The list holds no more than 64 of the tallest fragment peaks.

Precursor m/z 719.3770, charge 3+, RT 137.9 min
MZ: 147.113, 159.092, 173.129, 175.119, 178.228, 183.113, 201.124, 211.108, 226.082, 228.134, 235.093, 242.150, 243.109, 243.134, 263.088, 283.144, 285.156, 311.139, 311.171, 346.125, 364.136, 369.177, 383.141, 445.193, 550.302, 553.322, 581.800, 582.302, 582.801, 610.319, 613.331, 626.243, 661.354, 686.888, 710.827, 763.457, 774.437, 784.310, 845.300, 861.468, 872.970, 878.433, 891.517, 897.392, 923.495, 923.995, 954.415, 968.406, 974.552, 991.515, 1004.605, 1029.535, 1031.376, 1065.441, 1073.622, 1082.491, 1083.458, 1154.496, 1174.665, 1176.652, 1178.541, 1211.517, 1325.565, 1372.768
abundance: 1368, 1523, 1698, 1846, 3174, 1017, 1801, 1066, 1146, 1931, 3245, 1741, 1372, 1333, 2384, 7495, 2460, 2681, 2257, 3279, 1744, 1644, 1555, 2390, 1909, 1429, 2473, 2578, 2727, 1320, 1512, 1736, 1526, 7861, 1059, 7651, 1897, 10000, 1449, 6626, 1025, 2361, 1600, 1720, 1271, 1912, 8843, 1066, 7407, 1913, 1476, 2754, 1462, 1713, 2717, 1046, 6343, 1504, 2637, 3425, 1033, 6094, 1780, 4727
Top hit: YFTSDGLPVGDLQPLHIQR, 99%
Modifications: none; Chemical formula: C98H150N26O29; Intensity explained: 27%; Bond coverage: 9 of 18; Organism: Mus musculus
Peak assignments: 175.119 -> y1, 283.144 -> a2, 311.139 -> b2, 369.177 -> internal-PVGD, 553.322 -> y4, 610.319 -> internal-PVGDLQ, 686.888 -> y12^2, 763.457 -> y6, 872.970 -> y16^2, 891.517 -> y7, 923.495 -> y17^2, 923.995 -> y17^2 iso1, 1004.605 -> y8, 1176.652 -> y10, 1372.768 -> y12

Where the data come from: The analysed material came from Mus musculus. Sample conditions: strain: TSGFP trophoblast stem cell line; material: trophoblast stem cells; genotype: Tbl1x-3xFlag overexpression; treatment: PD0325901; dose: 3 µM; extract: anti-FLAG co-immunoprecipitation of nuclear extract, on-bead digest; method: Orbitrap Fusion Lumos. Proteins were digested with trypsin. Acquired with HCD fragmentation.